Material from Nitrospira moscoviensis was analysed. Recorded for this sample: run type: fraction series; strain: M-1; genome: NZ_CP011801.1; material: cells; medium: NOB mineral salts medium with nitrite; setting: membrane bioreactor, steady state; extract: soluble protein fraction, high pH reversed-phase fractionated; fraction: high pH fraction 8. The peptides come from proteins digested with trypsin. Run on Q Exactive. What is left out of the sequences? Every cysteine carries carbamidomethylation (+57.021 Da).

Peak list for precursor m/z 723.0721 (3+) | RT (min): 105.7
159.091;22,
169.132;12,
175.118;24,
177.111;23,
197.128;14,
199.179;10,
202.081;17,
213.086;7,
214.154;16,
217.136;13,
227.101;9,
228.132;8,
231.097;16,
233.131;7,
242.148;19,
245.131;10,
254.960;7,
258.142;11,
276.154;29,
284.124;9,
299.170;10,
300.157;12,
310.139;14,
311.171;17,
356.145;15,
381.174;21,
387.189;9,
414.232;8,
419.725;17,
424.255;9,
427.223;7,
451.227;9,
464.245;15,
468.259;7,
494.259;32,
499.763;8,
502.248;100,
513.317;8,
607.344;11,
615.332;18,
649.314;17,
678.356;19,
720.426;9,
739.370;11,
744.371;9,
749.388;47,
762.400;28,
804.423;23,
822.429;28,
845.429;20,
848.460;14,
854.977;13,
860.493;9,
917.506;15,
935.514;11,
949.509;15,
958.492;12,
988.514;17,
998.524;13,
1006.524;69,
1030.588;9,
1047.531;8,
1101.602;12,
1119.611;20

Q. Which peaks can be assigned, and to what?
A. {"y1": 175.118, "y3": 451.227, "y5": 678.356, "y6": 749.388, "y7": 848.460, "y8": 949.509, "y9": 1006.524, "y10": 1119.611, "b2": 242.148, "b8": 822.429, "b9": 935.514, "y9-18": 988.514, "y10-18": 1101.602, "b3-18": 311.171, "b4-18": 424.255, "b8-18": 804.423, "b9-18": 917.506, "b10-18": 1030.588, "a2": 214.154, "int GTV": 258.142, "int PDA": 284.124, "int ANL": 299.170, "int PPD": 310.139, "int PPDA": 381.174, "int PPDAL": 494.259, "int PPDALL": 607.344}

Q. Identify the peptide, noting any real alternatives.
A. QLSIPPDALLLGTVANLFER (prob. 99%)

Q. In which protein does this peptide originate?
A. Putative Glycosyl transferase group 1 (NITMOv2_3514, A0A0K2GG46), residues 188 to 207.